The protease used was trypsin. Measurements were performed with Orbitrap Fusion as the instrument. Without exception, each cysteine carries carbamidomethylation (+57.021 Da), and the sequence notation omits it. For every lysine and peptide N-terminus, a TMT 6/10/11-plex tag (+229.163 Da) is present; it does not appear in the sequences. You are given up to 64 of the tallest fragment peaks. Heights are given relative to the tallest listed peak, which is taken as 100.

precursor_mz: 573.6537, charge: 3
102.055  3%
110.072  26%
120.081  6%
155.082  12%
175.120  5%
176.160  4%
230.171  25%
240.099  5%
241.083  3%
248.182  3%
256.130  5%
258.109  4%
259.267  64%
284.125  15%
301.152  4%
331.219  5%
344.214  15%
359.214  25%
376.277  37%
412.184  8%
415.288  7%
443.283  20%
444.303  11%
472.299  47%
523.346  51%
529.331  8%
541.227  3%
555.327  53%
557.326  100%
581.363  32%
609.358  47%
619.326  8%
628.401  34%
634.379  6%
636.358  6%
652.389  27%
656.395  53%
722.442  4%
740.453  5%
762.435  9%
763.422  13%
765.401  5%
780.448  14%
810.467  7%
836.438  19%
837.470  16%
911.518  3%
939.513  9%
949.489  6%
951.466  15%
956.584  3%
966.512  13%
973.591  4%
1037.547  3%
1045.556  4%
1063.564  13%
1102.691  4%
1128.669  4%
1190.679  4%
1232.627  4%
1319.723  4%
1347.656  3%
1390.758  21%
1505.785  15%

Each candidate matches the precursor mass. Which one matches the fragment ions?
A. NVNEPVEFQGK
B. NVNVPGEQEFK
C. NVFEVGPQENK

The answer is B, NVNVPGEQEFK. Count the b and y ions that match: 5 for A, 12 for B and 3 for C.

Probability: 0.99
Peaks accounted for: {"imm. E": 102.055, "imm. F": 120.081, "internal PG": 155.082, "tag ion": 230.171, "internal EQ-H2O": 240.099, "internal EQ": 258.109, "internal PGE": 284.125, "b1": 344.214, "y1": 376.277, "internal PGEQ": 412.184, "a2": 415.288, "b2": 443.283, "y2": 523.346, "a3": 529.331, "internal PGEQE": 541.227, "b3": 557.326, "a4": 628.401, "y3-H2O": 634.379, "y3": 652.389, "b4": 656.395, "y4-H2O": 762.435, "y4-NH3": 763.422, "y4": 780.448, "b6": 810.467, "a7": 911.518, "b7": 939.513, "y6-NH3": 949.489, "y6": 966.512, "y7-H2O": 1045.556, "y7": 1063.564}